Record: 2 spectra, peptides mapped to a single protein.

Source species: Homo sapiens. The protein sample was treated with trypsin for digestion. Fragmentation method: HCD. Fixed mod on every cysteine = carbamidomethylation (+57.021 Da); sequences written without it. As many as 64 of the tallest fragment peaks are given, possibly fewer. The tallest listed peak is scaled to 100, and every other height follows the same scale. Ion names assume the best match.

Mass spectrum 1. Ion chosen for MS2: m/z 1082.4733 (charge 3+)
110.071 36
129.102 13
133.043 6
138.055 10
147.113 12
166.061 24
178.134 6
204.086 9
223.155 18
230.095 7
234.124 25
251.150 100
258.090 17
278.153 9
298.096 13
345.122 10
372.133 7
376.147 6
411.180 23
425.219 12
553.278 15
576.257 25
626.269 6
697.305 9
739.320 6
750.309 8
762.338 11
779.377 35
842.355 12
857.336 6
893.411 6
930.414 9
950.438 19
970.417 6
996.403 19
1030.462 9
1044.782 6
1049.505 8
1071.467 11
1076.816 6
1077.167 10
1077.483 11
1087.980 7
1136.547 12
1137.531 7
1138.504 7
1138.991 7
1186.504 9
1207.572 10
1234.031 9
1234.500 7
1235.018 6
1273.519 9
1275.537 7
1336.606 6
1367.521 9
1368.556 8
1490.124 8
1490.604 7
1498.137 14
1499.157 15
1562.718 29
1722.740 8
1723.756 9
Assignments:
251.15	b2
110.07	imm H
779.38	y7
1562.72	y15
411.18	b3
950.44	y9
223.16	a2
258.09	int(CP)
553.28	y5
1498.14	y27++
129.10	y1-H2O
298.10	int(HC)
425.22	y3
147.11	y1
1136.55	y11
842.36	b14++
762.34	b13++
1071.47	b9
1207.57	y12
1186.50	b10
697.31	b6
1030.46	y19++
930.41	y17++
1723.76	y16 isotope
278.15	y2
1234.03	b22++
1273.52	b11
1722.74	y16
1049.51	y10
1087.98	y20++
230.10	int(CP-CO)
1138.50	y21++
626.27	b5
970.42	b8
893.41	y8
857.34	b7
1044.78	y28+++
1336.61	y13
133.04	imm C(cam)
Top candidate: LHCNTACLTN[Deamidated]SIHCPEEASVGNPEGAFMK, confident, 99%

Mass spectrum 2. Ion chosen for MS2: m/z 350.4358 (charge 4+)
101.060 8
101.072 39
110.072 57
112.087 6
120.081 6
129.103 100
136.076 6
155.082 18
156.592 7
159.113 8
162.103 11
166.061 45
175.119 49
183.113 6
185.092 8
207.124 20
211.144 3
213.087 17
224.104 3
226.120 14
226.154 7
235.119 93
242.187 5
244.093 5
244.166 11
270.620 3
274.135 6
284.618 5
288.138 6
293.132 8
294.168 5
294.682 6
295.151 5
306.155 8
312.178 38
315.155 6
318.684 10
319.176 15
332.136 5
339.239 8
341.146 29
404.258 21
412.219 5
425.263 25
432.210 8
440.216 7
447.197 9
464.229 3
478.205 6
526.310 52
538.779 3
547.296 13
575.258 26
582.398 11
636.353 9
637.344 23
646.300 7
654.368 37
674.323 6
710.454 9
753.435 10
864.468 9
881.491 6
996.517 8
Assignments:
110.07	imm H
526.31	y4
175.12	y1
101.07	imm Q
312.18	y2
654.37	y5
341.15	int(PDQ)
575.26	int(PHPDQ)
425.26	y3
637.34	y5-NH3
319.18	y5-NH3++
547.30	y9++
318.68	y5-H2O++
753.44	y6
447.20	int(PHPD)
864.47	y7-NH3
636.35	y5-H2O
996.52	y8
306.16	b3
156.59	y2++
440.22	int(PDQV)
646.30	b6
881.49	y7
478.21	int(HPDQ)
674.32	int(PHPDQV)
112.09	imm R-NH3
295.15	y2-NH3
294.17	y2-H2O
538.78	y9-NH3++
Top candidate: APHPDQVQTLHR, confident, 99%

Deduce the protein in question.
Leucine-rich repeat-containing protein 37B (LRRC37B, Q96QE4).

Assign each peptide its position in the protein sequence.
APHPDQVQTLHR (472-483), LHCNTACLTNSIHCPEEASVGNPEGAFMK (734-762).

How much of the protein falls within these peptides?
41/947 residues (4%).